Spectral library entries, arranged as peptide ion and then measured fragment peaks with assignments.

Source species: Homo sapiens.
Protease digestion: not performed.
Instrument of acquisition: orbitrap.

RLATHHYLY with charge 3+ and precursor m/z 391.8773
84.045	184
84.081	144
86.097	545 imm(L/I)
102.055	110
107.049	47
110.072	999 imm(H)
115.087	60
119.049	58
120.081	510
123.044	40
129.102	147
132.102	75
136.076	864 imm(Y)
144.081	165
147.044	38
149.023	172
165.054	352
166.086	123
167.034	37
169.061	40
171.091	70
182.060	48
182.081	307 y1+
186.087	67
199.086	252
226.118	37
235.118	36
257.123	54
269.162	107
270.192	40 b2+
273.134	54 int. HY-CO
287.134	51
301.130	41 int. HY
310.120	51
375.214	34
383.223	38
399.243	56
467.204	150
483.266	50
513.774	42
526.222	76
530.292	39
535.308	37
551.342	55 a5+
579.335	776 b5+
597.265	206
619.270	51
639.332	118
688.399	305 a6+
716.393	754 b6+
851.459	282 a7+
879.463	214 b7+
912.519	34
954.509	60
964.543	75
1013.543	135
1023.543	66
1027.544	133
1041.537	126
1085.607	140
1156.609	141
1171.604	174
1173.609	349 p+
1211.592	52
P(correct): 0.99